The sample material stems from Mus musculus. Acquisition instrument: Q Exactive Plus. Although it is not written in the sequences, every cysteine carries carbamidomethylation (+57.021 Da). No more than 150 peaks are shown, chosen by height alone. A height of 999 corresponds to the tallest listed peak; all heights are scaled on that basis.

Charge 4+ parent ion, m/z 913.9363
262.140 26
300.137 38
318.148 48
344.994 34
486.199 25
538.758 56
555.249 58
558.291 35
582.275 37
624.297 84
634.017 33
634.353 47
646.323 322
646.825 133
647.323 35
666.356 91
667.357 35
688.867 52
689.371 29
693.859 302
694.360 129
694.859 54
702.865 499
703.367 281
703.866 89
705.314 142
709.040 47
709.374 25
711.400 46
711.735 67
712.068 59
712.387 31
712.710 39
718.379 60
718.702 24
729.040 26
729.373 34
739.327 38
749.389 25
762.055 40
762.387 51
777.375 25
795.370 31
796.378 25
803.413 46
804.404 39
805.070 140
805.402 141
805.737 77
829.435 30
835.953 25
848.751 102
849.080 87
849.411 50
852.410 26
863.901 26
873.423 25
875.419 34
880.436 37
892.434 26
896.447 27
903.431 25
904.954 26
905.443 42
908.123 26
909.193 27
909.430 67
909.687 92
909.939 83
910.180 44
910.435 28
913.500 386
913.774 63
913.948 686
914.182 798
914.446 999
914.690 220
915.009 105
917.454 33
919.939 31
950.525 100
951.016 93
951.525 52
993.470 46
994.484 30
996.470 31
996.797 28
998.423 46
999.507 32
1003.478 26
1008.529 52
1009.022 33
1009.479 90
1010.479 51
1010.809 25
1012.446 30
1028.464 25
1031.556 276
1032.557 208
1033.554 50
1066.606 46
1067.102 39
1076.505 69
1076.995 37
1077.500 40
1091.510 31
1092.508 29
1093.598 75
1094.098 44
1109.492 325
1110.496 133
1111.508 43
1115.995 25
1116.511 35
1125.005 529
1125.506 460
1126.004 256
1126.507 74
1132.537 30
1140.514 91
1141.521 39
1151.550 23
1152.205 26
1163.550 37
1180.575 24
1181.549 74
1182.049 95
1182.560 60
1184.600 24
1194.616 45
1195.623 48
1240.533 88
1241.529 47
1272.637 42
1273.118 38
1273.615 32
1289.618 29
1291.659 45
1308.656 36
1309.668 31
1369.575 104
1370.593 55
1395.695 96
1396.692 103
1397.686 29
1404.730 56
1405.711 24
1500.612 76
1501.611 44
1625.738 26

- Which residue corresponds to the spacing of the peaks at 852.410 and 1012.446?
  The match is cysteine (C) with carbamidomethylation: gap 160.036, residue mass 160.031.

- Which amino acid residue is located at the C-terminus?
  Lysine, i.e. K.

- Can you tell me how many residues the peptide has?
  The peptide has 33 residues.

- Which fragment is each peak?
  262.14 y2 | 624.30 y5 | 739.33 y6 | 852.41 y7 | 1012.45 y8 | 1109.49 y9 | 555.25 y9++ | 1240.53 y10 | 1369.58 y11 | 1500.61 y12 | 998.42 y17++ | 1125.01 y20++ | 1181.55 y21++ | 996.47 y27+++ | 1151.55 y31+++ | 863.90 y31++++ | 666.36 b6 | 803.41 b7 | 1076.51 b10 | 538.76 b10++ | 1163.55 b11 | 582.28 b11++ | 646.32 b12++ | 1404.73 b13 | 702.87 b13++ | 829.44 b16++ | 1008.53 b20++ | 718.38 b21+++ | 762.06 b22+++ | 805.07 b23+++ | 1272.64 b24++ | 848.75 b24+++ | 1116.00 y20-H2O++ | 693.86 b13-H2O++ | 909.43 p-H2O++++ | 909.69 p-NH3++++ | 913.95 p++++ | 486.20 int PCLD | 646.83 b12++ M+1 | 647.32 b12++ M+2 | 667.36 b6 M+1 | 694.36 b13-H2O++ M+1 | 694.86 b13-H2O++ M+2 | 703.37 b13++ M+1 | 703.87 b13++ M+2 | 718.70 b21+++ M+1 | 762.39 b22+++ M+1 | 804.40 b7 M+1 | 805.40 b23+++ M+1 | 805.74 b23+++ M+2 | 849.08 b24+++ M+1 | 849.41 b24+++ M+2 | 909.94 p-NH3++++ M+1 | 910.18 p-NH3++++ M+2 | 910.44 p-NH3++++ M+3 | 996.80 y27+++ M+1 | 1009.02 b20++ M+1 | 1077.50 b10 M+1 | 1110.50 y9 M+1 | 1111.51 y9 M+2 | 1116.51 y20-H2O++ M+1 | 1125.51 y20++ M+1 | 1126.00 y20++ M+2 | 1126.51 y20++ M+3 | 1182.05 y21++ M+1 | 1182.56 y21++ M+2 | 1241.53 y10 M+1 | 1273.12 b24++ M+1 | 1273.62 b24++ M+2 | 1370.59 y11 M+1 | 1405.71 b13 M+1 | 1501.61 y12 M+1

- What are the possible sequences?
  - SLPRPDHGSESKLPGVLASSHMEMPCLDSFQDK (0.99)